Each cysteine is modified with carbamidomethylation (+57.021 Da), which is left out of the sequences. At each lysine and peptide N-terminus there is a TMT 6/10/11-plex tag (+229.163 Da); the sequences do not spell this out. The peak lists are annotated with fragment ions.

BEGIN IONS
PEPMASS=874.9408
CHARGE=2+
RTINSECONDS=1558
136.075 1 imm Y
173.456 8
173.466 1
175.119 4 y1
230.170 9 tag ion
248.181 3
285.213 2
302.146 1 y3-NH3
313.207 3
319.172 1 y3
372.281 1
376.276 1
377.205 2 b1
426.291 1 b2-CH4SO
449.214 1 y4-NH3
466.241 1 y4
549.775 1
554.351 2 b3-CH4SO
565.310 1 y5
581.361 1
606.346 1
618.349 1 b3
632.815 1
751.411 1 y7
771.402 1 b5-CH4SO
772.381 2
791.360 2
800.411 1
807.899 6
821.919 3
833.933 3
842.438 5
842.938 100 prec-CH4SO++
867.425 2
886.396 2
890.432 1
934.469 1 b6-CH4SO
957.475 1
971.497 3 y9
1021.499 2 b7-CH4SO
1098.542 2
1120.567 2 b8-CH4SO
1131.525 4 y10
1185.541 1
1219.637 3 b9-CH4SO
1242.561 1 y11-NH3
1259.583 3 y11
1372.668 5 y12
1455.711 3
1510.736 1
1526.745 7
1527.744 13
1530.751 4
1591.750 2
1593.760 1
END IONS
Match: M(ox)LQCGYSVVFGSR
Match probability: 90%
Formula: C73[13C]4H122N19[15N]O22S2; Theoretical neutral mass: 1747.8589 Da; Cleavages seen: 9 of 12; Neutral mass: 1747.867 Da; Order not fixed by the main ion series: G5-Y6, S7-V8, G11-S12

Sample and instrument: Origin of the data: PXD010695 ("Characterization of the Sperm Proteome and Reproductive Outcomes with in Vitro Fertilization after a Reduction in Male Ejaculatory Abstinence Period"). Organism of origin: Homo sapiens. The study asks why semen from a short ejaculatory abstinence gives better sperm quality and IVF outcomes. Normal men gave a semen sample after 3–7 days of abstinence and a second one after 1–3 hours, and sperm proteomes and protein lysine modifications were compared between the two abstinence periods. Sample details: material: sperm from semen; clinical group: normal. Protein digestion was performed with trypsin. Spectra were acquired by HCD fragmentation; the instrument was Orbitrap Fusion.